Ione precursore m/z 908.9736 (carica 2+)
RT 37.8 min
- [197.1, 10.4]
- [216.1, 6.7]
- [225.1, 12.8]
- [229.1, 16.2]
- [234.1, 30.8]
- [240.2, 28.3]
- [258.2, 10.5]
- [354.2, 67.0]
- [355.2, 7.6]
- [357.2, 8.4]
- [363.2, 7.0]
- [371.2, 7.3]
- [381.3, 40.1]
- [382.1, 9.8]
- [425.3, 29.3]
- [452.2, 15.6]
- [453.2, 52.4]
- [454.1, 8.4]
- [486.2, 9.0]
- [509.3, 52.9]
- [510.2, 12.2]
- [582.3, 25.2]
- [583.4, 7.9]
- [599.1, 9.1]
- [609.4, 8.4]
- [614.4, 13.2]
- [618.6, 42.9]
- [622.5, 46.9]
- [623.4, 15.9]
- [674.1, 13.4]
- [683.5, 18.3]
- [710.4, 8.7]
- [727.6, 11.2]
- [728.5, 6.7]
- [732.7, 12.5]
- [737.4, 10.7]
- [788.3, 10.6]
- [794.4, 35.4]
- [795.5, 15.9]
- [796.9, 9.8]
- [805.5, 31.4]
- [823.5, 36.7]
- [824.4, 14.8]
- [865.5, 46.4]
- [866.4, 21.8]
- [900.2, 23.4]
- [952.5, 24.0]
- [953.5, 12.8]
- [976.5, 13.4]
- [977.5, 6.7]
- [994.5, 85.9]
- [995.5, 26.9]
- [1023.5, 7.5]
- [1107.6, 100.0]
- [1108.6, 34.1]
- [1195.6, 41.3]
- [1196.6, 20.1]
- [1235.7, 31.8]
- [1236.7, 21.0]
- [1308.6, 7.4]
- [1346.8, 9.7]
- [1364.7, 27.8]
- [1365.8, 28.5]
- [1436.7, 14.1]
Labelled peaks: 1107.6 (y11); 994.5 (y10); 354.2 (b3); 509.3 (y5); 453.2 (b4); 622.5 (y6); 865.5 (y9); 618.6 (y12 2+); 1195.6 (b11); 381.3 (y3); 823.5 (b7); 794.4 (y8); 1108.6 (y11 13C); 1235.7 (y12); 805.5 (b7-H2O); 234.1 (y2); 425.3 (a4); 1365.8 (b13); 1364.7 (y13); 995.5 (y10 13C); 582.3 (b5); 952.5 (b8); 900.2 (precursor-H2O 2+); 866.4 (y9 13C); 1236.7 (y12 13C); 1196.6 (b11 13C); 623.4 (y6 13C); 452.2 (y4); 824.4 (b7 13C); 1436.7 (b14); 976.5 (y10-H2O); 674.1 (y13-H2O 2+); 225.1 (b2); 953.5 (b8 13C); 732.7 (y14 2+); 510.2 (y5 13C); 737.4 (y7); 197.1 (a2); 796.9 (y15 2+); 382.1 (y3 13C); 1346.8 (y13-H2O); 710.4 (b6); 609.4 (y12-H2O 2+); 454.1 (b4 13C); 583.4 (b5 13C); 355.2 (b3 13C); 1023.5 (b9); 1308.6 (b12); 363.2 (y3-H2O); 216.1 (y2-H2O)
Peptide: [-17.0265]-QIEVEKLEAGDIGAFSK, very strong, 99%
PTMs: cyclisation to pyroglutamate on the N-terminus
Molecular formula: C81H129N19O28
Calculated monoisotopic mass: 1815.9254 Da
Backbone bonds with an ion: 14 of 16
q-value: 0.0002
Measured neutral mass: 1815.933 Da

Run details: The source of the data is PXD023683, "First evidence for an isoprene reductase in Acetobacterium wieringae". The sample: organism: enrichment culture (Acetobacterium wieringae and Comamonas sp.); material: cells; medium: H2/bicarbonate minimal medium; treatment: no isoprene; time: 10 days. Proteolytic enzyme: trypsin. MS/MS on Orbitrap Fusion Lumos, fragmentation by HCD. Expect fragment mass errors of up to 0.5 m/z.